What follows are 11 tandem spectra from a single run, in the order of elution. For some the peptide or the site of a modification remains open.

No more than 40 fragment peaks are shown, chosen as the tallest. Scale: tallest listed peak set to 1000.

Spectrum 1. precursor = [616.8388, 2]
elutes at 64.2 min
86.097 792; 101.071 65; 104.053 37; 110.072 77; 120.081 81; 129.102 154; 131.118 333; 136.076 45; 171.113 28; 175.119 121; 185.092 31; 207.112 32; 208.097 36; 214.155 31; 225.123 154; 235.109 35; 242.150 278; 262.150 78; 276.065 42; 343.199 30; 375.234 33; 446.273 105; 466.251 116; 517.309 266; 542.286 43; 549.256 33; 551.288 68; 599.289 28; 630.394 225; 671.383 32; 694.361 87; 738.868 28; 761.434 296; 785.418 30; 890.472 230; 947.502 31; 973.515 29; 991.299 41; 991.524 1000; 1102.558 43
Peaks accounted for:
86.097,imm. L/I
101.071,imm. Q
104.053,imm. M
175.119,y1
214.155,a2
225.123,b2-NH3
242.150,b2
262.150,y2
343.199,b3
375.234,y3
446.273,y4
517.309,y5
551.288,y10-H2O 2+
630.394,y6
761.434,y7
890.472,y8
973.515,y9-H2O
991.524,y9
1102.558,y10-NH3
Likeliest peptide: LQTEMLAAISR
Assignment confidence: 0.99
Mods: none
Intensity explained: 74%
Cleavages seen: 9 of 10
From protein: DUF1003 domain-containing protein (IGS65_001795, A0AAX1K3G9)
Measured neutral mass: 1231.663 Da

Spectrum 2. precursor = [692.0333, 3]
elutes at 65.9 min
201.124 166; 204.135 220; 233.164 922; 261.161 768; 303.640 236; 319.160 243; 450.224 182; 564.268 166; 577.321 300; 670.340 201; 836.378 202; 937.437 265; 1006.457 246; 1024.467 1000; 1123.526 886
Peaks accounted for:
204.135,y2
319.160,y3
1006.457,y10
Likeliest peptide: QKAEWALLKDAETVTADGK
Assignment confidence: 0.60
Lower-ranked matches: none of these - 0.40
Measured neutral mass: 2073.078 Da

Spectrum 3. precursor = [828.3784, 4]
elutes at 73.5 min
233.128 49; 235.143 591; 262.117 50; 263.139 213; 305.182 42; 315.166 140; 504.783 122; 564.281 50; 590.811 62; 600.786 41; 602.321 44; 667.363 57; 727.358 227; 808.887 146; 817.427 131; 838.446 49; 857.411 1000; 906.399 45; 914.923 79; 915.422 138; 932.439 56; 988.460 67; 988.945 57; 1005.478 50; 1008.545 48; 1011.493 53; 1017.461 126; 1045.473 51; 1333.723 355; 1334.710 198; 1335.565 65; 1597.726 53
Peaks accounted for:
235.143,a2
262.117,internal-NF
263.139,b2
315.166,internal-LSN
504.783,y8 2+
590.811,y10 2+
727.358,y13 2+
808.887,y14 2+
857.411,y15 2+
914.923,y16 2+
915.422,y16 2+ M+1
988.460,y17 2+
1005.478,b8
1045.473,y18 2+
Likeliest peptide: YVLSNHYQDTNFDPYGSEGDRLSQTTFR
Assignment confidence: 0.90
Mods: none
Intensity explained: 66%
Cleavages seen: 10 of 27
From protein: Dipeptidase (IGS65_001815, A0AAX1K648)
Measured neutral mass: 3309.484 Da

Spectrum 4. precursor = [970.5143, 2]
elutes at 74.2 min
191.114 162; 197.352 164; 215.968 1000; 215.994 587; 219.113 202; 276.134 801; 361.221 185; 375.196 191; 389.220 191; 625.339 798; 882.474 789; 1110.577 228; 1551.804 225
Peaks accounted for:
191.114,a2
219.113,b2
276.134,b3
361.221,a4
375.196,y3
389.220,b4
625.339,y5
882.474,y8
1110.577,y10
1551.804,y14
Likeliest peptide: AFGIAEQLEVGTVHINNK
Assignment confidence: 0.90
Mods: none
Intensity explained: 68%
Cleavages seen: 7 of 17
From protein: NADP-dependent glyceraldehyde-3-phosphate dehydrogenase (gapN, Q59931)
Measured neutral mass: 1939.014 Da

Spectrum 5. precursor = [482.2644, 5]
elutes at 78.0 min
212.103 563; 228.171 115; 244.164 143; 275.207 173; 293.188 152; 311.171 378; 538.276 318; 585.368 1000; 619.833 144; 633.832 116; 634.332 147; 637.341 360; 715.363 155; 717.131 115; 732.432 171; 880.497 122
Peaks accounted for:
212.103,internal-PN
228.171,internal-VK
275.207,y2
293.188,y5 2+
311.171,internal-PNV
538.276,b5
585.368,y5
637.341,b6
715.363,y12-NH3 2+
732.432,y6
Likeliest peptide: VPGFHVVKPEGAFYFFPNVKK
Assignment confidence: 0.90
Mods: none
Intensity explained: 81%
Cleavages seen: 5 of 20
From protein: Asparagine--oxo-acid transaminase (aspB, Q8DTM1)
Measured neutral mass: 2406.286 Da

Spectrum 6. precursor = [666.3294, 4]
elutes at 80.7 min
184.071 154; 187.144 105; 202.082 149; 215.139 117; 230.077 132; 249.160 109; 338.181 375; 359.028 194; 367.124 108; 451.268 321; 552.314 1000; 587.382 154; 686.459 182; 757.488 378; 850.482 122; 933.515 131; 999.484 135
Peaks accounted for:
187.144,internal-LT-CO
202.082,a2
215.139,internal-LT
230.077,b2
338.181,y2
451.268,y3
552.314,y4
850.482,y8
Likeliest peptide: NDPYKLELIEEHSEDAGGLTIYR
Assignment confidence: 0.60
Lower-ranked matches: none of these - 0.40
Measured neutral mass: 2661.288 Da

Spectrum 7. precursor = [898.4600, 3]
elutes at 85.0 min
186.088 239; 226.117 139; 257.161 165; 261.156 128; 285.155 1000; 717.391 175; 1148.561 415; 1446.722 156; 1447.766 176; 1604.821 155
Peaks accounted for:
186.088,b2
257.161,a3
261.156,y3
285.155,b3
717.391,y7
1148.561,y23 2+
1604.821,y16
Likeliest peptide: NAVIAASNYNASAGTIDMIVKQEAGGK
Assignment confidence: 0.60
Lower-ranked matches: none of these - 0.40
Measured neutral mass: 2692.358 Da

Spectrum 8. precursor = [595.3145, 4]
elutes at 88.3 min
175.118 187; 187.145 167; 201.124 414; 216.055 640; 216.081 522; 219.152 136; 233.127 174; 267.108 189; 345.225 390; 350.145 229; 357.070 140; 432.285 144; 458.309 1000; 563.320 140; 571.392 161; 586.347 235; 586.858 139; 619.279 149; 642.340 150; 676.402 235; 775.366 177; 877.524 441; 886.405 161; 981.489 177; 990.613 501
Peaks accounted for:
175.118,y1
345.225,y3
458.309,y4
571.392,y5
642.340,y11-NH3 2+
981.489,b8
Likeliest peptide: KKIFDFSDPYYTSNTLLAVR
Assignment confidence: 0.90
Mods: none
Intensity explained: 30%
Cleavages seen: 5 of 19
From protein: ABC transporter substrate-binding protein/permease (IGS65_004085, A0AAX1K5A2)
Measured neutral mass: 2377.229 Da

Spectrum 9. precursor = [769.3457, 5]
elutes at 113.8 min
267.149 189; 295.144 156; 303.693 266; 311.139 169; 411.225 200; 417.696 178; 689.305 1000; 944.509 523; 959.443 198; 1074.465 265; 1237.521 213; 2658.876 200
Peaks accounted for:
311.139,internal-FY
411.225,y3
689.305,y5
959.443,y8
1074.465,y9
1237.521,y10
Likeliest peptide: AIETAGYKPGEEVFLGFDC(+57.02)ASSEFYDNGVYDYTK
Assignment confidence: 0.60
Lower-ranked matches: none of these - 0.40
Measured neutral mass: 3841.692 Da

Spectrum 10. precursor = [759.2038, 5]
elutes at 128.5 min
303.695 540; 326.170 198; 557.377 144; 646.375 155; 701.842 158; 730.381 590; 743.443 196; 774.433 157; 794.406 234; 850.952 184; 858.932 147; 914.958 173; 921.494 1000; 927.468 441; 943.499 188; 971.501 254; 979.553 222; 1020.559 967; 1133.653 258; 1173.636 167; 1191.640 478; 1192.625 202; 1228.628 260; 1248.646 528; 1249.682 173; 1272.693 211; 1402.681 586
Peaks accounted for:
326.170,internal-PLD
557.377,y5
743.443,y7
774.433,b14-H2O 2+
914.958,y16 2+
927.468,b8
971.501,y17 2+
979.553,y9
1173.636,y11-H2O
1191.640,y11
Likeliest peptide: ALNELEKEISPLDLDAVIISHYHPDHVADLGVLR
Assignment confidence: 0.60
Lower-ranked matches: none of these - 0.40
Measured neutral mass: 3790.983 Da

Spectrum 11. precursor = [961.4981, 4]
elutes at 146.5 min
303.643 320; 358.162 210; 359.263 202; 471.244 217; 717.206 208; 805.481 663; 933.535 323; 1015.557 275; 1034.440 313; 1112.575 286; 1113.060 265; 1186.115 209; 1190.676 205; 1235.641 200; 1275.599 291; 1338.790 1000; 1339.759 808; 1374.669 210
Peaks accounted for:
359.263,y3
805.481,y7
933.535,y8
1190.676,y11
1275.599,b11
1374.669,b12
Likeliest peptide: IKPSDIYEEEAVVFPVLHGPMGEDGSIQGFLEVLK
Assignment confidence: 0.60
Lower-ranked matches: none of these - 0.40
Measured neutral mass: 3841.963 Da

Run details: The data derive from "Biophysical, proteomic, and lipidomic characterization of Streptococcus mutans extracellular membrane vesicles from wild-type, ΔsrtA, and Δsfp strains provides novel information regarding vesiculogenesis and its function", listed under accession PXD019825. Organism(s): Streptococcus mutans serotype C. Streptococcus mutans wild type and deletion mutants of sortase A and the 4'-phosphopantetheinyl transferase Sfp were compared. These runs are the proteomes of cytoplasmic membrane preparations from each strain. The design tests how the gene deletions change the membrane proteome. Sample details: material: cytoplasmic membrane; medium: Terleckyj defined medium; genotype: sfp deletion. Peptides were produced with trypsin as the protease. Instrument | Q Exactive HF.